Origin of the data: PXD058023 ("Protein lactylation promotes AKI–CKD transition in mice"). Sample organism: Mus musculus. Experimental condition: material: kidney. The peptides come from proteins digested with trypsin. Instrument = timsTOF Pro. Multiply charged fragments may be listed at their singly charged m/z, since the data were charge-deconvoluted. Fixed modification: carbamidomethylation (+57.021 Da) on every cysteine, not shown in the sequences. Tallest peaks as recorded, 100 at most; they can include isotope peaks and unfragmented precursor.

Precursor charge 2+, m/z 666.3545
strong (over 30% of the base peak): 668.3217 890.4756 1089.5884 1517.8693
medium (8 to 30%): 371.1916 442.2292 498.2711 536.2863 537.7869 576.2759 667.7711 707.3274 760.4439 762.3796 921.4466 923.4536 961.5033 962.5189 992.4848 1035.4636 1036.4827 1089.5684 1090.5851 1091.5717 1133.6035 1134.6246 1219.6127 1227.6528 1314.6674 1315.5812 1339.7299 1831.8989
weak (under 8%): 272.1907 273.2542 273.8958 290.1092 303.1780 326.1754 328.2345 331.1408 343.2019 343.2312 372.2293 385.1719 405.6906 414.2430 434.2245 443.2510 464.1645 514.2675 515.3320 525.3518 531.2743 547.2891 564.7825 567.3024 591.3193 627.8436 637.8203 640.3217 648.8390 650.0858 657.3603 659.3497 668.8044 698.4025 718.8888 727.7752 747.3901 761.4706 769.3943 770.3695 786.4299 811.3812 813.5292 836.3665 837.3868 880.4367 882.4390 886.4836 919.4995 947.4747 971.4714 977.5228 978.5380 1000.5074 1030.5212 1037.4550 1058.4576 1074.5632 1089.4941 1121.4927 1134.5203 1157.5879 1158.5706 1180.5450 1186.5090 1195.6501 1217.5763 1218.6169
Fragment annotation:
  303.1780 y2 +QR
  890.4756 y6
  961.5033 y7 +A
  1089.5684 y8 +Q
  1218.6169 y9 +E
  371.1916 b3 +LEQ
  442.2292 b4 +A
  1157.5879 b9
  536.2863 y8-H2O^2+
  769.3943 b6-H2O
  770.3695 b6-NH3
  343.2019 a3
Proposed sequence: LEQAMK(+86.04)EIQR [0.90]
Mods: hydroxyisobutyrylation on K6 | Calculated monoisotopic mass: 1330.6915 Da | Precursor error: +2.2 ppm | Matched intensity: 18% | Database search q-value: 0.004 | Measured neutral mass: 1330.694 Da